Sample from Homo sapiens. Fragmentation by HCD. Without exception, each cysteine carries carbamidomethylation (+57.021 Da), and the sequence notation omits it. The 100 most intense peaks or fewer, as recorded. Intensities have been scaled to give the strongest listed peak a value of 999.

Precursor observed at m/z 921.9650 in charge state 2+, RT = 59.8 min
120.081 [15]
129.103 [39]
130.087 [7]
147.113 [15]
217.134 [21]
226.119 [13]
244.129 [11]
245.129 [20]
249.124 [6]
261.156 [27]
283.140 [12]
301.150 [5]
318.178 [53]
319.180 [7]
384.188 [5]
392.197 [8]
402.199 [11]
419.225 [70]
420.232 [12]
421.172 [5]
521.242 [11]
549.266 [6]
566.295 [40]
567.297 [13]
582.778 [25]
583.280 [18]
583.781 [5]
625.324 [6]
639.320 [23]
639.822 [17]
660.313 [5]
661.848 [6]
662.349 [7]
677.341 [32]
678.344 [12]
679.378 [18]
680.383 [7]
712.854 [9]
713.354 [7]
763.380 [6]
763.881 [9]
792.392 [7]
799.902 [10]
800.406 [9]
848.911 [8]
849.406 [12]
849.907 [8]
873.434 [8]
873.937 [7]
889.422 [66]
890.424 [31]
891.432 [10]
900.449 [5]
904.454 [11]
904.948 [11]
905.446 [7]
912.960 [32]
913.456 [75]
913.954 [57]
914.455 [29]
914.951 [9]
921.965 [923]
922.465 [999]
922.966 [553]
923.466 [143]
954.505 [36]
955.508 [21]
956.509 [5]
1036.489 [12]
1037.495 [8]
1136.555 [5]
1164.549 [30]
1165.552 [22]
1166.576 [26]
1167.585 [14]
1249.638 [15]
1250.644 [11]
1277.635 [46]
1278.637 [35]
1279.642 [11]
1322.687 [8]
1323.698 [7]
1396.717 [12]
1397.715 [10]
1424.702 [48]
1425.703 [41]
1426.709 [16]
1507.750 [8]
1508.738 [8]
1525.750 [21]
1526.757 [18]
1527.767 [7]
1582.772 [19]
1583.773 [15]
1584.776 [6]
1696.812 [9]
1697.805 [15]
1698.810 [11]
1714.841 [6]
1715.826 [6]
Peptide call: PFFERPDFQLFTGNK (prob. 0.99)
Modifications: none
Molecular formula: C88H123N21O23
Error: +2.9 ppm
Bond coverage: 13 of 14
Species: Homo sapiens
Precursor neutral mass: 1841.915 Da
Ions assigned:
* 120.08 = immonium F
* 129.10 = y1-H2O
* 130.09 = y1-NH3
* 147.11 = y1
* 217.13 = a2
* 244.13 = y2-NH3
* 245.13 = b2
* 249.12 = int(FT)
* 261.16 = y2
* 301.15 = y3-NH3
* 318.18 = y3
* 319.18 = y3 M+1
* 392.20 = b3
* 402.20 = y4-NH3
* 419.23 = y4
* 420.23 = y4 M+1
* 521.24 = b4
* 549.27 = y5-NH3
* 566.30 = y5
* 567.30 = y5 M+1
* 582.78 = b9²⁺
* 583.28 = b9²⁺ M+1
* 583.78 = b9²⁺ M+2
* 639.32 = b10²⁺
* 639.82 = b10²⁺ M+1
* 660.31 = b5-NH3
* 661.85 = y11²⁺
* 662.35 = y6-NH3
* 677.34 = b5
* 678.34 = b5 M+1
* 679.38 = y6
* 680.38 = y6 M+1
* 712.85 = b11²⁺
* 713.35 = b11²⁺ M+1
* 763.38 = b12²⁺
* 763.88 = b12²⁺ M+1
* 799.90 = y13²⁺
* 800.41 = y13²⁺ M+1
* 848.91 = b14²⁺
* 849.41 = b14²⁺ M+1
* 849.91 = b14²⁺ M+2
* 873.43 = y14²⁺
* 873.94 = y14²⁺ M+1
* 889.42 = b7
* 890.42 = b7 M+1
* 891.43 = b7 M+2
* 912.96 = p-H2O²⁺
* 913.46 = p-NH3²⁺
* 913.95 = p-NH3²⁺ M+1
* 914.46 = p-NH3²⁺ M+2
* 914.95 = p-NH3²⁺ M+3
* 921.97 = p²⁺
* 922.47 = p²⁺ M+1
* 922.97 = p²⁺ M+2
* 923.47 = p²⁺ M+3
* 954.51 = y8
* 955.51 = y8 M+1
* 956.51 = y8 M+2
* 1036.49 = b8
* 1037.50 = b8 M+1
* 1136.56 = a9
* 1164.55 = b9
* 1165.55 = b9 M+1
* 1166.58 = y10
* 1167.59 = y10 M+1
* 1249.64 = a10
* 1250.64 = a10 M+1
* 1277.64 = b10
* 1278.64 = b10 M+1
* 1279.64 = b10 M+2
* 1322.69 = y11
* 1323.70 = y11 M+1
* 1424.70 = b11
* 1425.70 = b11 M+1
* 1426.71 = b11 M+2
* 1507.75 = b12-H2O
* 1525.75 = b12
* 1526.76 = b12 M+1
* 1527.77 = b12 M+2
* 1582.77 = b13
* 1583.77 = b13 M+1
* 1584.78 = b13 M+2
* 1696.81 = b14
* 1697.81 = b14 M+1
* 1698.81 = b14 M+2